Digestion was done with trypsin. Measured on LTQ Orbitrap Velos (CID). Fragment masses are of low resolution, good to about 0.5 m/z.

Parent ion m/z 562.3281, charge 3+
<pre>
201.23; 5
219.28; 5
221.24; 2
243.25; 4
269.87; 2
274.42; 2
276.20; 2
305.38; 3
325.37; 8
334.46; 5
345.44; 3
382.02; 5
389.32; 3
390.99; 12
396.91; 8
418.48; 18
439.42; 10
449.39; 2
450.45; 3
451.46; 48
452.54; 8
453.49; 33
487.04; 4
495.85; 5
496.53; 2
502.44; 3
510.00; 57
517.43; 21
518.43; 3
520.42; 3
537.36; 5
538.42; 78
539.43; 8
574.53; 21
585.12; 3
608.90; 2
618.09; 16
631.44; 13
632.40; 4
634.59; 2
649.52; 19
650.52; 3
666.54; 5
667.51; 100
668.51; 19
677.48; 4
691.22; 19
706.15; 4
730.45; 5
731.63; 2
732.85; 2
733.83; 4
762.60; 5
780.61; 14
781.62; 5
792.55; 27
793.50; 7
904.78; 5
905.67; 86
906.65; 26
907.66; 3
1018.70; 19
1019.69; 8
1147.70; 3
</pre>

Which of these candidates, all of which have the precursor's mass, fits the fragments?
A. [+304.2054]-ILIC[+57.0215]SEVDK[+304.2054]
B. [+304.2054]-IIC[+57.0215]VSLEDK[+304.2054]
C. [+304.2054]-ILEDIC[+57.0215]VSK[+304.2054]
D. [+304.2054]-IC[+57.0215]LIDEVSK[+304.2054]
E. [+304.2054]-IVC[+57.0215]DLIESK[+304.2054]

E
Tally of matched b and y ions: 3 for A, 4 for B, 6 for C, 7 for D and 16 for E.

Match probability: 99%
Explained peaks: y2(2+) at 269.87, y3(2+) at 334.46, y4(2+) at 390.99, b4(2+) at 396.91, b1 at 418.48, y1 at 451.46, y1 iso1 at 452.54, b5(2+) at 453.49, b6(2+) at 510.00, b2 at 517.43, b2 iso1 at 518.43, y2-18 at 520.42, y2 at 538.42, y2 iso1 at 539.43, b7(2+) at 574.53, y7(2+) at 585.12, b8-18(2+) at 608.90, b8(2+) at 618.09, y8(2+) at 634.59, a3 or y3-18 at 649.52, y3 at 667.51, y3 iso1 at 668.51, b3 at 677.48, y4-18 at 762.60, y4 at 780.61, y4 iso1 at 781.62, b4 at 792.55, b4 iso1 at 793.50, b5 at 905.67, b5 iso1 at 906.65, b6 at 1018.70, b6 iso1 at 1019.69, b7 at 1147.70